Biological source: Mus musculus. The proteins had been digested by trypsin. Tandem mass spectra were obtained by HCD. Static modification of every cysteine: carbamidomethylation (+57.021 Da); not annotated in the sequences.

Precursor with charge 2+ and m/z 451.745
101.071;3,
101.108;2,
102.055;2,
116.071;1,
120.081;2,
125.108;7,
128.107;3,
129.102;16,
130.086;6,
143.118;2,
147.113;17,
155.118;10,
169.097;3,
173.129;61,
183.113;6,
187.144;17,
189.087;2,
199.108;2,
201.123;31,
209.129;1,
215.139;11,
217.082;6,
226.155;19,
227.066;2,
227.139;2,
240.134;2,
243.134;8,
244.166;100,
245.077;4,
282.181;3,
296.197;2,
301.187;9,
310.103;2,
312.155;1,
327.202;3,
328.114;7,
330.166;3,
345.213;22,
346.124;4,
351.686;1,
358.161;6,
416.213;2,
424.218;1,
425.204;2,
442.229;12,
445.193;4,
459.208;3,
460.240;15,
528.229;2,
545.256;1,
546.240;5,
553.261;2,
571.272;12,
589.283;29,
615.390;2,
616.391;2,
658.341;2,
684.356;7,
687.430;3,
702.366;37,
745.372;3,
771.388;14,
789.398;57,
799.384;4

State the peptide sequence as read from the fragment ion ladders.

Charge 2+ and m/z 451.745 put the neutral mass of the precursor at 901.475 Da.

y ladder, starting at 19.018 for water plus a proton, read from the C-terminus:
y1 147.113: +128.095 = K
y2 244.166: +97.053 = P
y3 345.213: +101.047 = T
y4 460.240: +115.027 = D
y5 589.283: +129.043 = E
y6 702.366: +113.083 = L/I
y7 789.398: +87.032 = S
From the last y ion to the intact peptide (MH+): 113.08 = L/I

Result: LSLEDTPK, 901.476 Da (calculated). The ladders do not distinguish L from I.

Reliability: high
Matched peaks: y1 +K (147.113); y2 +P (244.166); y3 +T (345.213); y4 +D (460.240); y5 +E (589.283); y6 +L (702.366); y6^2 (351.686); y7 +S (789.398); b2 +LS (201.123); y1-H2O (129.102); y1-NH3 (130.086); y2-H2O (226.155); y2-NH3 (227.139); y3-H2O (327.202); y4-H2O (442.229); y5-H2O (571.272); y6-H2O (684.356); y7-H2O (771.388); b2-H2O (183.113); b3-H2O (296.197); a2 (173.129); int. DT-CO (189.087); int. TP (199.108); int. LE-CO (215.139); int. DT (217.082); int. ED-H2O (227.066); int. LE (243.134); int. ED (245.077); int. SLE-H2O (312.155); int. EDT-H2O (328.114); int. SLE (330.166); int. EDT (346.124); int. LED (358.161); int. SLED (445.193); int. LEDT (459.208); imm. K (101.108); imm. E (102.055)